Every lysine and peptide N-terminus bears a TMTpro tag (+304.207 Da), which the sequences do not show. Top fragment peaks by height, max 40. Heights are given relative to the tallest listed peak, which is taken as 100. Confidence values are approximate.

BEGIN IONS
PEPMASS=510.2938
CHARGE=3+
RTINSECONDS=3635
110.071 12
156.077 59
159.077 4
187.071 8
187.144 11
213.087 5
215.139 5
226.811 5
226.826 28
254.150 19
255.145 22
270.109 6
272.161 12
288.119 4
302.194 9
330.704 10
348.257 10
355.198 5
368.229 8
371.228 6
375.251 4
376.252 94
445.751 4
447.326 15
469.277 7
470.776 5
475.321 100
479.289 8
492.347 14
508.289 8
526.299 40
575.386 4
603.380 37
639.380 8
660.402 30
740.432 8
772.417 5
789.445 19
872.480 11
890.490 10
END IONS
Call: AVQGETIGTLVH, probability 99%
Mods: only the fixed ones
Calculated monoisotopic mass: 1527.8581 Da
Mass error: +0.9 ppm
Explained intensity: 86%
Neutral mass: 1527.860 Da
Residues whose order the peaks leave open: none
Peaks accounted for: b2 475.321 | b1 376.252 | y1 156.077 | y5 526.299 | b3 603.380 | b4 660.402 | y2 255.145 | int TIG-H2O 254.150 | b5 789.445 | a2 447.326 | int TIG 272.161 | imm. H 110.071 | int TI-CO 187.144 | b6-H2O 872.480 | a1 348.257 | b6 890.490 | y5-H2O 508.289 | y3 368.229 | y7 740.432 | int GE 187.071 | y6 639.380 | y4 469.277 | int GTLV 371.228 | int GET-H2O 270.109 | b5-NH3 772.417 | int TI 215.139 | int GET 288.119 | a3 575.386 | int GT 159.077

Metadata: The specimen is from Bdellovibrio bacteriovorus HD100. Recorded for this sample: strain: HD100 and K-12 MG1655; material: cell pellet; genotype: wild type; medium: Ca/HEPES buffer. The proteins were cleaved with trypsin. Data were collected on Orbitrap Fusion Lumos.